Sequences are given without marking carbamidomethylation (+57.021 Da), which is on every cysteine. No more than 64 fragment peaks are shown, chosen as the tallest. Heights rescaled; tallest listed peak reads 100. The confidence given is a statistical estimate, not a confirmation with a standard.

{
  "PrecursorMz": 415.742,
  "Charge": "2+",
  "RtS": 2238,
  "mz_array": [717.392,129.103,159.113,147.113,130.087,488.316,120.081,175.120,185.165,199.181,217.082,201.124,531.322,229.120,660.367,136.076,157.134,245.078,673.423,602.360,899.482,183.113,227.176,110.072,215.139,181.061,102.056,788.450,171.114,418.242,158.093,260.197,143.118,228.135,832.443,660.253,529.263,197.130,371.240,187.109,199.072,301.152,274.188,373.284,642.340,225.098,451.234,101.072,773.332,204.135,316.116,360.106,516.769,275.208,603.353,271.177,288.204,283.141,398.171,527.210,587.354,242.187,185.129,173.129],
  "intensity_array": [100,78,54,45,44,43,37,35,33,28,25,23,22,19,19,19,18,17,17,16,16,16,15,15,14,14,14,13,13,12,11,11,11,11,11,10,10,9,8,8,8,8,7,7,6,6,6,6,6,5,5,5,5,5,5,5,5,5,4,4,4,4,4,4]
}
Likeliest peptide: LGGDSLLR 99%
Calculated monoisotopic mass: 829.4658 Da | Bonds covered: 6 of 7 | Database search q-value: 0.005 | Precursor neutral mass: 829.469 Da
Assigned peaks: y_7 (717.392), y_4 (488.316), y_1 (175.120), y_6 (660.367), b_2 (171.114), y_1-NH3 (158.093), a_2 (143.118), b_3 (228.135), y_5 (603.353), y_2-NH3 (271.177), y_2 (288.204)

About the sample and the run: Experimental condition: organism: Treponema sp. T19; material: cell pellet. Proteins were cut into peptides with trypsin. The mass spectrometer was Q Exactive.